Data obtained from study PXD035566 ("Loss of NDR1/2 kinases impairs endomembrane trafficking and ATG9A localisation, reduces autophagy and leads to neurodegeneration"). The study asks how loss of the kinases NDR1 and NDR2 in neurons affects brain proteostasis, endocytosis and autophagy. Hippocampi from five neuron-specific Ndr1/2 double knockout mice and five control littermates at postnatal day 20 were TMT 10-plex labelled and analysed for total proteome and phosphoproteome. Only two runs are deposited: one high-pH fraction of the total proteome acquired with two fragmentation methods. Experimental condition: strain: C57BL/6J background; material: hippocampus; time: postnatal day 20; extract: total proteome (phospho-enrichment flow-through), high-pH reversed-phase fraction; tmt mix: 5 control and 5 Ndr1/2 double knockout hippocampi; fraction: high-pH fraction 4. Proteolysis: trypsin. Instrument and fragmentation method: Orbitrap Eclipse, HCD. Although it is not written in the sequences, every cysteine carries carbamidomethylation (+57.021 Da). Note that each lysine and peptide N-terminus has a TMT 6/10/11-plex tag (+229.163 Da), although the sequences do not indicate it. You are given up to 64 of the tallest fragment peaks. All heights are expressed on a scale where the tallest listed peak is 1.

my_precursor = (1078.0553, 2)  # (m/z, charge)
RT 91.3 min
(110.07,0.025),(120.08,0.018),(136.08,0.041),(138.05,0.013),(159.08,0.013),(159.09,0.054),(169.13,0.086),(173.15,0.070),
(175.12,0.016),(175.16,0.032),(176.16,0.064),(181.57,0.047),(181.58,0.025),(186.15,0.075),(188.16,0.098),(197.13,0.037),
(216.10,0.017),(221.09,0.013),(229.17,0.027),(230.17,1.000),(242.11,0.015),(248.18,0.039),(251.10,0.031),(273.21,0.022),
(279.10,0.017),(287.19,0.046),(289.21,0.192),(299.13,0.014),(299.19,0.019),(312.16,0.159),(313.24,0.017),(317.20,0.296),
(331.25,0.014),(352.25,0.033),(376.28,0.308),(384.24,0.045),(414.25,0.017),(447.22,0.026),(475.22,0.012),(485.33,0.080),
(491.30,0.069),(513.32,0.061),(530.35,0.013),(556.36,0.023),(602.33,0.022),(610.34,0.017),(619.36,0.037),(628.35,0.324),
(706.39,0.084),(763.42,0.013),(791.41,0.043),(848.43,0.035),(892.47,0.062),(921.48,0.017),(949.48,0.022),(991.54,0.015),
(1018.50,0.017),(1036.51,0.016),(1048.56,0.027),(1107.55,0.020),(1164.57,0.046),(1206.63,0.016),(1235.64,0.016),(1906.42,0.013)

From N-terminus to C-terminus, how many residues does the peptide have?
The peptide is 16 residues long.

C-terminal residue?
K, lysine.

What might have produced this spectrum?
SPVDYGTSAGVWSQDK (very strong)

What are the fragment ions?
{"136.08": "Imm-Y", "159.08": "internal GT", "159.09": "Imm-W", "169.13": "internal PV-CO", "197.13": "internal PV", "216.10": "internal SQ", "221.09": "internal YG", "230.17": "intact tag", "251.10": "internal DY-CO", "279.10": "internal DY", "289.21": "a1", "312.16": "internal PVD", "317.20": "b1", "376.28": "y1", "414.25": "b2", "475.22": "internal PVDY", "485.33": "a3", "491.30": "y2", "513.32": "b3", "602.33": "y3-NH3", "610.34": "b4-H2O", "619.36": "y3", "628.35": "b4", "706.39": "y4", "763.42": "a5", "791.41": "b5", "848.43": "b6", "892.47": "y5", "921.48": "a7", "949.48": "b7", "991.54": "y6", "1018.50": "b8-H2O", "1036.51": "b8", "1048.56": "y7", "1107.55": "b9", "1164.57": "b10", "1206.63": "y9"}

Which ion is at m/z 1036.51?
The ion b8 gives the peak at m/z 1036.51; it corresponds to the first 8 residues (SPVDYGTS), charge 1+.

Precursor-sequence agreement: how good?
Theoretical m/z 1078.0572; mass error -1.8 ppm.

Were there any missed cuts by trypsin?
No, none.